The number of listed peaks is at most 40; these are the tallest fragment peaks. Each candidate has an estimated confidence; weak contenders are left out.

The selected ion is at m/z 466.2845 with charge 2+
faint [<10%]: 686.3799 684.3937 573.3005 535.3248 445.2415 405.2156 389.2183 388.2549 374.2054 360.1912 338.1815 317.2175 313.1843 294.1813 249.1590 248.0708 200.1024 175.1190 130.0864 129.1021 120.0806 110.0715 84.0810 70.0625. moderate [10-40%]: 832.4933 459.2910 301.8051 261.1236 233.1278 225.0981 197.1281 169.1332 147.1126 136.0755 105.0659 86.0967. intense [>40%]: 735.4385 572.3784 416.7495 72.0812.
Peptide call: VPYLAAGLK
Confidence: firm, 99%
Formula: C45H74N10O11 | Monoisotopic mass: 930.5539 Da | Precursor mass error: +0.6 ppm | Cleavages seen: 7 of 8 | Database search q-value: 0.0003 | Protein match: Inosine-5'-monophosphate dehydrogenase (SMACR_02848, A0A8S8ZTT4) | Specificity: one end was not made by the enzyme
Annotation: y1 (147.1126) | y3 (317.2175) | y4 (388.2549) | y5 (459.2910) | y6 (572.3784) | y7 (735.4385) | y8 (832.4933) | y8++ (416.7495) | b2 (197.1281) | b3 (360.1912) | y1-H2O (129.1021) | y1-NH3 (130.0864) | a2 (169.1332) | internal AAG (200.1024) | internal PY-CO (233.1278) | internal PY (261.1236) | internal LAAG (313.1843) | internal PYL (374.2054) | internal PYLA (445.2415) | internal PYLAAG (573.3005) | Imm-V (72.0812) | Imm-K-NH3 (84.0810) | Imm-L/I (86.0967) | Imm-Y (136.0755)

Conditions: Sample: Sordaria macrospora. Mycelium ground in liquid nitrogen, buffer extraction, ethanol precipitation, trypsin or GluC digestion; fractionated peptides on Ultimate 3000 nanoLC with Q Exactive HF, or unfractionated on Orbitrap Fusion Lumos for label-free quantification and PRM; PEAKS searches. Experimental condition: strain: R19027 (wild type); genotype: wild type; genome: PRJNA391581; material: mycelium; time: 7 days; medium: BMM liquid medium; method: trypsin digestion, pH 8. The enzyme used for digestion was trypsin.